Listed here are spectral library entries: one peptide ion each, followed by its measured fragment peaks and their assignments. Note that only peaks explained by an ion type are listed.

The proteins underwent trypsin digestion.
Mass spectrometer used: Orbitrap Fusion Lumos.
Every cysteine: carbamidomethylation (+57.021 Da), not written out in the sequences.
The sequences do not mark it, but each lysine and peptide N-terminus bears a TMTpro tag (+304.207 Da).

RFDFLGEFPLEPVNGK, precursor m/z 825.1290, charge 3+
```text
x=120.080; height=0.122; ion=immonium F
x=183.148; height=0.130; ion=int PL-CO
x=211.144; height=0.149; ion=int PL
x=305.213; height=0.134; ion=tag ion
x=311.171; height=0.085; ion=int PVN
x=340.186; height=0.215; ion=int PLE
x=362.209; height=0.165; ion=b3²⁺
x=409.756; height=0.254; ion=y5²⁺
x=451.321; height=0.242; ion=y1
x=508.341; height=0.521; ion=y2
x=520.797; height=0.070; ion=b6²⁺
x=585.317; height=0.803; ion=b7²⁺
x=605.357; height=0.103; ion=y3-NH3
x=622.385; height=0.825; ion=y3
x=658.851; height=0.655; ion=b8²⁺
x=707.377; height=0.398; ion=b9²⁺
x=707.878; height=0.438; ion=b9²⁺ M+1
x=721.450; height=0.186; ion=y4
x=723.408; height=0.152; ion=b3
x=763.916; height=0.276; ion=b10²⁺
x=764.421; height=0.282; ion=b10²⁺ M+1
x=801.484; height=0.090; ion=y5-NH3
x=818.504; height=1.000; ion=y5
x=828.441; height=0.352; ion=b11²⁺
x=828.942; height=0.576; ion=b11²⁺ M+1
x=929.538; height=0.075; ion=y6-H2O
x=947.543; height=0.127; ion=y6
x=983.571; height=0.058; ion=b5
x=1040.588; height=0.044; ion=b6
x=1060.635; height=0.048; ion=y7
x=1141.631; height=0.134; ion=a7
x=1152.597; height=0.070; ion=b7-NH3
x=1169.627; height=0.421; ion=b7
x=1288.697; height=0.236; ion=a8
x=1316.696; height=0.349; ion=b8
x=1498.835; height=0.094; ion=a10
x=1526.832; height=0.061; ion=b10
x=1627.870; height=0.166; ion=a11
x=1628.882; height=0.187; ion=a11 M+1
x=1655.868; height=0.168; ion=b11
x=1656.878; height=0.226; ion=b11 M+1
```
Confidence in the match: confident

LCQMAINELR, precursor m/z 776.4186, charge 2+
```text
x=175.119; height=0.575; ion=y1
x=271.176; height=0.202; ion=y2-NH3
x=288.203; height=0.843; ion=y2
x=305.214; height=0.516; ion=tag ion
x=357.177; height=0.114; ion=int INE
x=390.303; height=0.313; ion=a1
x=417.247; height=0.109; ion=y3
x=418.298; height=0.550; ion=b1
x=420.136; height=0.122; ion=int CQM
x=491.172; height=0.213; ion=int CQMA
x=514.260; height=0.250; ion=y4-NH3
x=531.288; height=0.244; ion=y4
x=578.327; height=0.290; ion=b2
x=644.370; height=0.183; ion=y5
x=706.386; height=0.592; ion=b3
x=715.407; height=0.270; ion=y6
x=767.411; height=0.116; ion=precursor-H2O²⁺
x=767.903; height=0.194; ion=precursor-NH3²⁺
x=809.433; height=0.177; ion=a4
x=837.426; height=0.410; ion=b4
x=846.448; height=0.279; ion=y7
x=908.463; height=0.987; ion=b5
x=974.502; height=0.312; ion=y8
x=993.554; height=0.096; ion=a6
x=1021.546; height=0.350; ion=b6
x=1134.535; height=1.000; ion=y9
x=1247.614; height=0.369; ion=b8-NH3
x=1264.624; height=0.233; ion=b8
```
Confidence in the match: confident

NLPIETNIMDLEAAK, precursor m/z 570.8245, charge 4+
```text
x=216.097; height=0.065; ion=int TN
x=228.134; height=0.041; ion=int NI
x=243.133; height=0.055; ion=int IE
x=247.074; height=0.060; ion=int MD
x=261.682; height=0.048; ion=y2²⁺
x=305.214; height=0.046; ion=tag ion
x=340.187; height=0.061; ion=int PIE
x=345.140; height=0.050; ion=int ETN
x=358.161; height=0.041; ion=int DLE
x=360.158; height=0.051; ion=int IMD
x=419.257; height=0.390; ion=b1
x=451.320; height=0.719; ion=y1
x=504.347; height=0.149; ion=a2
x=522.356; height=0.525; ion=y2
x=532.341; height=1.000; ion=b2
x=593.394; height=0.384; ion=y3
x=668.359; height=0.032; ion=int PIETNI
x=704.427; height=0.042; ion=y4-H2O
x=714.481; height=0.050; ion=a4
x=722.435; height=0.113; ion=y4
x=742.477; height=0.289; ion=b4
x=835.520; height=0.052; ion=y5
x=871.521; height=0.143; ion=b5
x=954.553; height=0.038; ion=b6-H2O
x=972.571; height=0.069; ion=b6
x=1086.607; height=0.154; ion=b7
```
Confidence in the match: confident